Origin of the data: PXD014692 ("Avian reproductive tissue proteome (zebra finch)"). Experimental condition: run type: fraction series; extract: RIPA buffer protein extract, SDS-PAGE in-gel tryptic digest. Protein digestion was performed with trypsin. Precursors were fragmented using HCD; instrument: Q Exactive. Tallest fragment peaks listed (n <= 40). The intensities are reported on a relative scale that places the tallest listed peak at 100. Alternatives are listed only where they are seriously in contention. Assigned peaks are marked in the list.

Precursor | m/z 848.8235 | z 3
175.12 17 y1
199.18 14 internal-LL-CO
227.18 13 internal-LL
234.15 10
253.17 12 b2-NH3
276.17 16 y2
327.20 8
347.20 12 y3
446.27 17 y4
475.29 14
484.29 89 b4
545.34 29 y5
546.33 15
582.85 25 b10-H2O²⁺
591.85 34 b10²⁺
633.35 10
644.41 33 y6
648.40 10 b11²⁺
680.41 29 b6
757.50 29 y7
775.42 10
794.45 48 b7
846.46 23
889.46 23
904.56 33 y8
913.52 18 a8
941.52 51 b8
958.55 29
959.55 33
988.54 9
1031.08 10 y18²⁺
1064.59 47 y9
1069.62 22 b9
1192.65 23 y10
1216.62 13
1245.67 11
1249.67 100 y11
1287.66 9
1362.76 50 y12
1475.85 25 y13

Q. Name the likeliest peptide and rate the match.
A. LRVDPVNFKLLGQC[Carbamidomethyl]FLVVVATR [0.99]

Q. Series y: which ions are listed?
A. y1, y2, y3, y4, y5, y6, y7, y8, y9, y10, y11, y12, y13 and y18.